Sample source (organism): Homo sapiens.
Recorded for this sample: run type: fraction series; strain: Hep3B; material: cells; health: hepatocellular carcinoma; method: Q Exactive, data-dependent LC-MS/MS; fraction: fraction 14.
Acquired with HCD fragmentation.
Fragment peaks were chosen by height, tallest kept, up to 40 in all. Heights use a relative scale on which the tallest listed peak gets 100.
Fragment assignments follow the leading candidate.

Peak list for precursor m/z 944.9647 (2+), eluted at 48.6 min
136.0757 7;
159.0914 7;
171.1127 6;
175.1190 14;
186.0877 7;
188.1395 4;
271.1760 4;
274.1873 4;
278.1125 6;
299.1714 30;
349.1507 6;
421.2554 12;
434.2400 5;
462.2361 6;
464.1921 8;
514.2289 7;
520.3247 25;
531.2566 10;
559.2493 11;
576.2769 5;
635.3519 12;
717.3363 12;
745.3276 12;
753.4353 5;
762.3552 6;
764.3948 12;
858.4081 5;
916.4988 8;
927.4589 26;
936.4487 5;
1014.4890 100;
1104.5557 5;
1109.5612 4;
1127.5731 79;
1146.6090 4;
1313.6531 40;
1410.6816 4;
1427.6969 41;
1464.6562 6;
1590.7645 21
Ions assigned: y1 +R = 175.1190, y2 +V = 274.1873, y3 +F = 421.2554, y4 +V = 520.3247, y5 +D = 635.3519, y6 +E = 764.3948, y7 +Y = 927.4589, y8 +S = 1014.4890, y9 +L = 1127.5731, y10 +W = 1313.6531, y11 +N = 1427.6969, y12 +Y = 1590.7645, b2 +LG = 171.1127, b3 +Q = 299.1714, b4 +Y = 462.2361, b5 +N = 576.2769, b6 +W = 762.3552, y9-H2O = 1109.5612, y11-NH3 = 1410.6816, b5-NH3 = 559.2493, b6-NH3 = 745.3276, b7-NH3 = 858.4081, a3 = 271.1760, a4 = 434.2400, parent-NH3^2 = 936.4487, int. GQ = 186.0877, int. YN = 278.1125, int. GQY = 349.1507, int. YNW = 464.1921, Y immonium = 136.0757, W immonium = 159.0914
Peptide candidates:
  LGQYNWLSYEDVFVR - firm
PTMs: none
Chemical formula: C89H125N21O25
Monoisotopic mass: 1887.9155 Da
Mass error: -0.4 ppm
Backbone bonds with an ion: 13 of 14
Taxon: Homo sapiens
Residues whose order the peaks leave open: L1-G2